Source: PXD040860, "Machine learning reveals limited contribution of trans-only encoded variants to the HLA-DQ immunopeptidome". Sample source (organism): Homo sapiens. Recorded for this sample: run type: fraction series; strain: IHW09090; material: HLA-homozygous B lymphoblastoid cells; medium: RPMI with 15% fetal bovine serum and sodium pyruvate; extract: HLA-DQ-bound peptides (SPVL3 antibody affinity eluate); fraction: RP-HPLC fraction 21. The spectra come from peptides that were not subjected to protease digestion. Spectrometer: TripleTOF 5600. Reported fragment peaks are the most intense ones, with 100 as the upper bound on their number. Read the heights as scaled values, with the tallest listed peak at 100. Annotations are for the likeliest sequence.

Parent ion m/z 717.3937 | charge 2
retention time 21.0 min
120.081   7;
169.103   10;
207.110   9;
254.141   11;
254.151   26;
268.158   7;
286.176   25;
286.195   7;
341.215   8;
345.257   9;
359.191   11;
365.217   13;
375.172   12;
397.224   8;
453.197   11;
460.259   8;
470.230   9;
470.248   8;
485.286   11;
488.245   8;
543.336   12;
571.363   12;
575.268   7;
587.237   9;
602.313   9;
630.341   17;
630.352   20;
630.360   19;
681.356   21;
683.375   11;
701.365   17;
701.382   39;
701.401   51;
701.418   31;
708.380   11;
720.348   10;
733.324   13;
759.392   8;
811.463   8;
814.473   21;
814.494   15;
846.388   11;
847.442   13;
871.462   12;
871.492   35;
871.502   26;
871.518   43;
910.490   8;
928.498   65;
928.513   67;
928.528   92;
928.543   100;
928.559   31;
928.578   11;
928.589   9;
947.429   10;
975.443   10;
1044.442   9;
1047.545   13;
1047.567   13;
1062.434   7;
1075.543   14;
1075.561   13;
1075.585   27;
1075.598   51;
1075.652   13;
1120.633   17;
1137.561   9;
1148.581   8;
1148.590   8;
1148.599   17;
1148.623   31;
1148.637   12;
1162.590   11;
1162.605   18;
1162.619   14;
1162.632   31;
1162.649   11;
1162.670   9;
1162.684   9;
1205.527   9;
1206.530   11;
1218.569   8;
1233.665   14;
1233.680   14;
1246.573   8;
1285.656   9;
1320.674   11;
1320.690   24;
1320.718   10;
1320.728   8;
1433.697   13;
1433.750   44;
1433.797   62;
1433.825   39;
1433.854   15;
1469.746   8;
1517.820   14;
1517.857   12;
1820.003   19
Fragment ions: 928.528 is y10+, 701.401 is y7+, 1075.585 is y11+, 871.502 is y9+, 254.151 is b3-H2O+, 286.176 is y3+, 1320.690 is y14+, 814.473 is y8+, 630.360 is y6+, 1148.599 is b12+, 1233.665 is y13+, 1162.619 is y12+, 1047.567 is b11+, 708.380 is p-H2O++, 683.375 is y7-H2O+, 359.191 is b4+, 488.245 is b5-H2O+, 120.081 is immonium F
Matches:
1. ISASFGGLASRTPAV [0.99]
Modified residues: none
Molecular formula: C63H104N18O20
Theoretical neutral mass: 1432.7674 Da
Protein's organism: Homo sapiens
Observed mass: 1432.773 Da